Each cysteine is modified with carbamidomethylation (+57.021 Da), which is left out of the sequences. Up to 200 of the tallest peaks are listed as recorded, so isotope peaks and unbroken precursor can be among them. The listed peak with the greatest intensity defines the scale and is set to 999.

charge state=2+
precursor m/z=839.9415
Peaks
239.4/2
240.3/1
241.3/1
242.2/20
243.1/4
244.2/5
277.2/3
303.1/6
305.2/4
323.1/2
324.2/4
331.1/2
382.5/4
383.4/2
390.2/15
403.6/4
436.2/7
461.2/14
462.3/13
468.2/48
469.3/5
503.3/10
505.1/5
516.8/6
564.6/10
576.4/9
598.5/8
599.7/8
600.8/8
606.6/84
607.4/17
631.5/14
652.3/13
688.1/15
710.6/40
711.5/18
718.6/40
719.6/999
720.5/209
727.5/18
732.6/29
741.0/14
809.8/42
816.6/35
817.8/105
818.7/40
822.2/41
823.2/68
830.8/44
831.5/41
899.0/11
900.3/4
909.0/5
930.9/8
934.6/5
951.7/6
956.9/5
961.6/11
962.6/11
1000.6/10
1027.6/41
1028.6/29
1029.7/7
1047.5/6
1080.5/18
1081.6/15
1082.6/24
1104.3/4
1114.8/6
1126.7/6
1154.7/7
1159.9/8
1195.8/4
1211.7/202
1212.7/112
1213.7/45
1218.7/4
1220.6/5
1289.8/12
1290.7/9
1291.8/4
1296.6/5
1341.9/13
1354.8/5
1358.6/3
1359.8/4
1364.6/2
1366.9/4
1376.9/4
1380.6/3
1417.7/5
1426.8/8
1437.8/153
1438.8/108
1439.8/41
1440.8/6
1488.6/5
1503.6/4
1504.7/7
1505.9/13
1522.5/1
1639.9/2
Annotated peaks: 242.2 (b_2), 468.2 (b_4), 469.3 (b_4 M+1), 606.6 (y_11(2+)), 710.6 (y_13-H2O(2+)), 719.6 (y_13(2+)), 1027.6 (y_9), 1028.6 (y_9 M+1), 1211.7 (y_11), 1212.7 (y_11 M+1), 1437.8 (y_13), 1438.8 (y_13 M+1)
Interpretation: [+26.0157]-SQPEPSPVLSQLSQR
Confidence in the match: leaning, 80%
Alternative assignments: anything else [doubtful, 20%]
Observed mass: 1677.868 Da

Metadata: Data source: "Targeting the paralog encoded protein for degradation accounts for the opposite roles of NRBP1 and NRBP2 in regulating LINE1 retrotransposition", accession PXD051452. Derived from Homo sapiens. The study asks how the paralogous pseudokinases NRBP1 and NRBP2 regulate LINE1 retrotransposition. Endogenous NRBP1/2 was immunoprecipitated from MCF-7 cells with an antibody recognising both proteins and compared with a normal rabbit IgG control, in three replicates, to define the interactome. Experimental condition: strain: MCF-7; material: cells; extract: immunoprecipitate, in-gel trypsin digest. Proteins were proteolysed with trypsin. Fragment tolerance: 0.5 m/z.